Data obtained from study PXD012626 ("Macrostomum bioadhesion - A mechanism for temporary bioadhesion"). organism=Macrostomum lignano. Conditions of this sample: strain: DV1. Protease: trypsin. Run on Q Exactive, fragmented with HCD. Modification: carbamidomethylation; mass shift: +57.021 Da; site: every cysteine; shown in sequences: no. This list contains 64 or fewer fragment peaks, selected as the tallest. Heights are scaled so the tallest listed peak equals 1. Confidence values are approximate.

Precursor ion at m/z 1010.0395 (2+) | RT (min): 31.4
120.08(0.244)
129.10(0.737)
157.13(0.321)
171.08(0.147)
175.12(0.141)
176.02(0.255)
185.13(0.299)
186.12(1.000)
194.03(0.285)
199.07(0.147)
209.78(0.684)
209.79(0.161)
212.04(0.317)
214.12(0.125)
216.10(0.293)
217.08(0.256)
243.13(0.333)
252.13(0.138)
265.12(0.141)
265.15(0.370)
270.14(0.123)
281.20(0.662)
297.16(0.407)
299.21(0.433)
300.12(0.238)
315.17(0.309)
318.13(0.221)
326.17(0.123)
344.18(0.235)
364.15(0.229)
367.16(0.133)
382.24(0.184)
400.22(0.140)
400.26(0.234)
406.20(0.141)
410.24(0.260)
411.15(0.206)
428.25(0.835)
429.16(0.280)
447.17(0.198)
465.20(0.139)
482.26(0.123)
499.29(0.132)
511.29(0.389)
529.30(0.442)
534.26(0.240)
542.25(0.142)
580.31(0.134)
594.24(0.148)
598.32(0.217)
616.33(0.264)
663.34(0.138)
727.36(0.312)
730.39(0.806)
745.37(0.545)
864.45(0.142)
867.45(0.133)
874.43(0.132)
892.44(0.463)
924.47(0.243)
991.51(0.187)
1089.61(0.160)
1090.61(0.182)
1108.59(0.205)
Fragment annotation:
* 175.12 = y1 +R
* 406.20 = y4 +SGS
* 534.26 = y6 +GA
* 730.39 = y8 +PV
* 867.45 = y9 +H
* 924.47 = y10 +G
* 1108.59 = y12 +AL
* 185.13 = b2 +AI
* 400.22 = b4 +TN
* 499.29 = b5 +V
* 482.26 = b5-NH3
* 157.13 = a2
Ranked matches:
1) AITNVNGGAIALGHPVGASGSR	0.99
Elemental formula: C85H143N29O28
Calculated mass: 2018.0657 Da
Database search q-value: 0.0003
Observed mass: 2018.064 Da
Order not shown by the fragments: A1-I2, T3-N4, N6-I10, A11-L12, P15-V16, G17-A18, S19-S21